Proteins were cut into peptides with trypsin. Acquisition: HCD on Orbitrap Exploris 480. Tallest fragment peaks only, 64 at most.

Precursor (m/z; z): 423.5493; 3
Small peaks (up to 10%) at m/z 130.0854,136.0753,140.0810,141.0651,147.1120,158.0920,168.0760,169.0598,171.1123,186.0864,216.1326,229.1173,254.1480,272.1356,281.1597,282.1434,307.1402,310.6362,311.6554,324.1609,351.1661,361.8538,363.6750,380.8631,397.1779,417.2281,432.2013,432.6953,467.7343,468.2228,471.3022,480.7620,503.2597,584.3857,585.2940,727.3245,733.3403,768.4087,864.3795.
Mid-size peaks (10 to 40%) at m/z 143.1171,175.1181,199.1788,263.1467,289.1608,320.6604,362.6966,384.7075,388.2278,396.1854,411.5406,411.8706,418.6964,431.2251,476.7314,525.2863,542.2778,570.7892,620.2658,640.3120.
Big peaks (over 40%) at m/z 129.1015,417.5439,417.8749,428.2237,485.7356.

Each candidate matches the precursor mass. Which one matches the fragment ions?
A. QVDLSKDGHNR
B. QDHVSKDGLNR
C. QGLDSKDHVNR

Candidate C, QGLDSKDHVNR.

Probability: 99%
Fragment assignments: 417.8749 = p-NH3^3+, 417.5439 = p-H2O^3+, 428.2237 = y7^2+, 485.7356 = y8^2+, 388.2278 = y3, 640.3120 = y5, 525.2863 = y4, 263.1467 = y4^2+, 289.1608 = y2, 396.1854 = b4-H2O, 175.1181 = y1, 476.7314 = y8-H2O^2+, 570.7892 = y10^2+, 320.6604 = y5^2+, 384.7075 = y6^2+, 143.1171 = GL-CO internal, 542.2778 = y9^2+, 168.0760 = b2-H2O, 169.0598 = b2-NH3, 432.2013 = b8-H2O^2+, 216.1326 = SK internal, 727.3245 = b7-NH3, 361.8538 = y9^3+, 432.6953 = b8-NH3^2+, 281.1597 = b3-H2O, 272.1356 = y2-NH3, 324.1609 = y8^3+, 282.1434 = b3-NH3, 158.0920 = a2, 380.8631 = y10^3+, 186.0864 = b2, 864.3795 = b8-NH3, 171.1123 = GL internal, 229.1173 = LD internal, 311.6554 = y5-H2O^2+, 768.4087 = y6, 363.6750 = b7-H2O^2+